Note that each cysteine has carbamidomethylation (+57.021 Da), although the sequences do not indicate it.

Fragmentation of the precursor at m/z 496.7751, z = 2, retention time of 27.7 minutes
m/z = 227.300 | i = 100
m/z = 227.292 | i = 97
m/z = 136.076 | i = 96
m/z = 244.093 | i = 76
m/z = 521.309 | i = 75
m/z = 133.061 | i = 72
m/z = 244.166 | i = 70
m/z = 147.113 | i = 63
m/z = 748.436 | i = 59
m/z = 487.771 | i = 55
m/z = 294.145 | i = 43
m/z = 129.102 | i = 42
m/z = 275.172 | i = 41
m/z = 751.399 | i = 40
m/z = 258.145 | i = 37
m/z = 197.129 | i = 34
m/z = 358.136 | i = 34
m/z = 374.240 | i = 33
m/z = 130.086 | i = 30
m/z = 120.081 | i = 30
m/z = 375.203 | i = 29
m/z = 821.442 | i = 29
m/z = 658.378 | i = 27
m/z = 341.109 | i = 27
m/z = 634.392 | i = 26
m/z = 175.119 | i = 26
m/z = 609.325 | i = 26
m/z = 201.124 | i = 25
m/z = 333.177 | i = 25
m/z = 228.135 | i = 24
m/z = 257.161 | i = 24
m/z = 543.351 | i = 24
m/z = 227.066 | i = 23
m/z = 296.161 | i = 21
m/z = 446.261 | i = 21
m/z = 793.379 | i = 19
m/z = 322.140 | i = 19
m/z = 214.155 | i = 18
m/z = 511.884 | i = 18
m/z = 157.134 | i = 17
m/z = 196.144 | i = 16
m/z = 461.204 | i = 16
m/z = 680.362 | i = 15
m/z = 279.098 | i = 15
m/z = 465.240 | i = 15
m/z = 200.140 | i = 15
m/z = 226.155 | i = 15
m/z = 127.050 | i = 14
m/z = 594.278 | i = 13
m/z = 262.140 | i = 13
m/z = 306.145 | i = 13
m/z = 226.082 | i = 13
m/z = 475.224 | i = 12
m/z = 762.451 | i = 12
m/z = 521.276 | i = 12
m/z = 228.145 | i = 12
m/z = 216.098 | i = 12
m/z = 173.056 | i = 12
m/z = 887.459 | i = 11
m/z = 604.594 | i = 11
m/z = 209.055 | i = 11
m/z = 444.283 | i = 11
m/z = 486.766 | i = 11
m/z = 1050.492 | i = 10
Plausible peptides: {"QLAAYIADK": "almost certain"}
Theoretical neutral mass: 991.5338 Da
Precursor error: +1.8 ppm
Intensity explained: 25%
Bond coverage: 7 of 8
Species: Homo sapiens
Stretches of unproven order: Q1-L2
Ions assigned:
- y1, 147.113
- y2, 262.140
- y3, 333.177
- y4, 446.261
- y5, 609.325
- y6, 680.362
- y7, 751.399
- y1-H2O, 129.102
- y1-NH3, 130.086
- b3-NH3, 296.161
- a2, 214.155
- precursor-H2O++, 487.771
- AAY internal, 306.145
- imm(Y), 136.076
Further peaks fit a co-eluting peptide: DQNIFVQK [z=2] - b2 244.093, y2 275.172, b3 358.136, y3 374.240, y4 521.309, y5 634.392, y6 748.436

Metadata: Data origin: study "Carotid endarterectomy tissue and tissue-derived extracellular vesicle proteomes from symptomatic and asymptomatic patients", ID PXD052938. Material from Homo sapiens was analysed. Proteins were proteolysed with trypsin. Instrument = Orbitrap Exploris 480; fragmentation = HCD.